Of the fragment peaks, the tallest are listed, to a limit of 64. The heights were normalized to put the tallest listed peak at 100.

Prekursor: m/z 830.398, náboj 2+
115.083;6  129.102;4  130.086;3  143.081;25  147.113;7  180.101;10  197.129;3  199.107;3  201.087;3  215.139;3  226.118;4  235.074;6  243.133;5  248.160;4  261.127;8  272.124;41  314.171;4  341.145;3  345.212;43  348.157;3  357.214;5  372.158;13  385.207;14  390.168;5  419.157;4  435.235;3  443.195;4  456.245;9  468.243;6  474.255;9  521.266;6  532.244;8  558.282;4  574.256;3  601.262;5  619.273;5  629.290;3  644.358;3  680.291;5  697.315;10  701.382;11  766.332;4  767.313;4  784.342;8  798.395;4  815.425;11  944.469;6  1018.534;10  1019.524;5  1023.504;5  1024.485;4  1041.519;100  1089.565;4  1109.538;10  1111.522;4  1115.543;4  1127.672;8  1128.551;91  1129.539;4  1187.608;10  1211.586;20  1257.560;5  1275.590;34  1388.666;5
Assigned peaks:
- 129.102: y1-H2O+
- 130.086: y1-NH3+
- 143.081: b2+
- 147.113: y1+
- 199.107: int PT
- 201.087: int AE
- 215.139: int EL-CO
- 235.074: int M(ox)S
- 243.133: int EL
- 248.160: y2+
- 261.127: int LM(ox)
- 272.124: b3+
- 314.171: int AEL
- 341.145: int PEN
- 345.212: y3+
- 348.157: int LM(ox)S
- 357.214: a4+
- 372.158: int ELM(ox)-H2O
- 385.207: b4+
- 390.168: int ELM(ox)
- 456.245: y4-H2O+
- 468.243: b5-CH4SO+
- 474.255: y4+
- 521.266: y10++
- 532.244: b5+
- 601.262: b6-H2O+
- 619.273: b6+
- 629.290: y12-H2O++
- 644.358: y6+
- 701.382: y7+
- 798.395: y8-NH3+
- 815.425: y8+
- 944.469: y9+
- 1023.504: y10-H2O+
- 1024.485: y10-NH3+
- 1041.519: y10+
- 1111.522: y11-NH3+
- 1128.551: y11+
- 1211.586: y12-CH4SO+
- 1275.590: y12+
- 1388.666: y13+
Suggested sequence: AAELM(ox)SPENGGLEPTK
Confidence in the match: 0.99
Other candidates: none
Matched intensity: 81%
Cleavages seen: 13 of 15
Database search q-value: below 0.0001
Protein match: Mannose-1-phosphate guanyltransferase (SMACR_08304, A0A8S8ZQ17)
Residues: 608-623
Taxon: Sordaria macrospora
Observed mass: 1658.781 Da

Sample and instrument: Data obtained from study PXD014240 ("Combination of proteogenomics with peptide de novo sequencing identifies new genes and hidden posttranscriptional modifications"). The sample under study is from Sordaria macrospora. The sample: strain: R19027 (wild type); genotype: wild type; genome: PRJNA391581; material: mycelium; time: 7 days; medium: BMM liquid medium; method: trypsin digestion, pH 8. Cleavage enzyme: trypsin.